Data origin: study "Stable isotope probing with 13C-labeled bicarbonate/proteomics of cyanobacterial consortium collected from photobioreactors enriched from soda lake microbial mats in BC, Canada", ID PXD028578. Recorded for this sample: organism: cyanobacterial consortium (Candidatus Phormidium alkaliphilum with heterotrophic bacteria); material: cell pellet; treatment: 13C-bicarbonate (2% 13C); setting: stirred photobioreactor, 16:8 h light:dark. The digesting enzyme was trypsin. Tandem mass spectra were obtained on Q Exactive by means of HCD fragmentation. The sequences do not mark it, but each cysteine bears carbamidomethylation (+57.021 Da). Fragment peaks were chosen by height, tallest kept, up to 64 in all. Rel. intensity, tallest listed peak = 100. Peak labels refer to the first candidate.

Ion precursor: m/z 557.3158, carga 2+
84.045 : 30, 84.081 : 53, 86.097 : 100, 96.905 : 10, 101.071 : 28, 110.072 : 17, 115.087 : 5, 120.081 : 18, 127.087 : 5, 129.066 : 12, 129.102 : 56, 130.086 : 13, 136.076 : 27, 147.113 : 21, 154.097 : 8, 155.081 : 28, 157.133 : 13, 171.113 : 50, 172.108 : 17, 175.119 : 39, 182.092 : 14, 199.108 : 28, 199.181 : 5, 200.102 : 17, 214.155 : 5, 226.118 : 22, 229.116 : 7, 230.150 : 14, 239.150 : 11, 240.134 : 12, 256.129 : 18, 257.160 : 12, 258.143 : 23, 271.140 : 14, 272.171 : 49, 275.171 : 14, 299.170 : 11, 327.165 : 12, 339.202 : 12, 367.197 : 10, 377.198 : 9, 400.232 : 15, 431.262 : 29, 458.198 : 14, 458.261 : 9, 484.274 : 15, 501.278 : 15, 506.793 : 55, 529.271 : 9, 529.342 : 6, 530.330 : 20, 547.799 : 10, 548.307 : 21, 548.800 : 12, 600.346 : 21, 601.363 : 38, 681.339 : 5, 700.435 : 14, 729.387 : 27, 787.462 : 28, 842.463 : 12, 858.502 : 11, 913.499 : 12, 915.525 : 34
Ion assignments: 84.045 -> immonium Q-NH3 | 84.081 -> immonium K-NH3 | 101.071 -> immonium Q | 129.102 -> y1-H2O | 130.086 -> y1-NH3 | 147.113 -> y1 | 171.113 -> a2 | 199.108 -> b2 | 226.118 -> int. PGA | 256.129 -> b3 | 257.160 -> y2-H2O | 258.143 -> y2-NH3 | 275.171 -> y2 | 299.170 -> a4 | 327.165 -> b4 | 431.262 -> y4 | 506.793 -> y11^2 | 530.330 -> y5 | 548.307 -> parent-H2O^2 | 548.800 -> parent-NH3^2 | 601.363 -> y6 | 700.435 -> y7 | 787.462 -> y8 | 858.502 -> y9 | 915.525 -> y10
What it could be:
  TPGASVAVGVQK	near certain, 99%
Error: -1.7 ppm
Explained intensity: 50%
Cleavages seen: 10 of 11
Neutral mass: 1112.617 Da
Residues whose order the peaks leave open: G9-V10